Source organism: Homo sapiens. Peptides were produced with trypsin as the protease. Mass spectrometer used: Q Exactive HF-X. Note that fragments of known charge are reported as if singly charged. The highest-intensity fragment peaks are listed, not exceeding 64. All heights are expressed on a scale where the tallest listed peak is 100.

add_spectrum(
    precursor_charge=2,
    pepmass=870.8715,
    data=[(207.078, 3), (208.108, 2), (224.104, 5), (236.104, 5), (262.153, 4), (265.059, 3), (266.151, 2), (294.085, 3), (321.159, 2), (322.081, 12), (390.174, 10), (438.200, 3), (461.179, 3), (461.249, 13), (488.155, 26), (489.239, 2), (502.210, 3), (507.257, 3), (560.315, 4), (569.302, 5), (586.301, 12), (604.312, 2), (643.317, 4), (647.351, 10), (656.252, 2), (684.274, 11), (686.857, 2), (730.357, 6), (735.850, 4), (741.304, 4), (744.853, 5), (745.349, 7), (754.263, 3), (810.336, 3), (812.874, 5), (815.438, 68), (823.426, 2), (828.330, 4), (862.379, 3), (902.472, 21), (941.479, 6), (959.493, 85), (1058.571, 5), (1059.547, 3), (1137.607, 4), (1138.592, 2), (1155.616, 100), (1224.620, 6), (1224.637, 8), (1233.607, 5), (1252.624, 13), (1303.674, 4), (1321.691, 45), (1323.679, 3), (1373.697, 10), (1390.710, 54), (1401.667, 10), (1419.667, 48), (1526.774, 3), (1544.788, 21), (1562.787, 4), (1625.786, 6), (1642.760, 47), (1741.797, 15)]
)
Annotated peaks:
- y12, 1155.62
- y10, 959.49
- y8, 815.44
- y14, 1419.67
- y14-H3PO4, 1321.69
- b5-H3PO4, 488.16
- y9, 902.47
- y4, 461.25
- b3, 322.08
- b7-H3PO4, 684.27
- y6, 647.35
- y14-H2O, 1401.67
- y13-H3PO4, 1224.64
- y15-H3PO4++ iso1, 745.35
- y10-H2O, 941.48
- y12-H2O++, 569.30
- y11, 1058.57
- y15-H3PO4++, 744.85
- b3-H3PO4, 224.10
- y5, 560.32
- b8-H3PO4, 741.30
- y2, 262.15
- b9-H3PO4, 828.33
- y12-H2O, 1137.61
- int PS[+79.9663]PV, 461.18
- int PS[+79.9663], 265.06
- a3, 294.09
- y12-NH3, 1138.59
- b4-H3PO4, 321.16
Sequence: GPS[+79.9663]PS[+79.9663]PVGSPASVAQSR, 99%
Elemental formula: C66H111N21O30P2
Theoretical neutral mass: 1739.7281 Da
Precursor error: +0.2 ppm
Matched intensity: 66%
Backbone bonds with an ion: 10 of 16
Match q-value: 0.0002
Species: Homo sapiens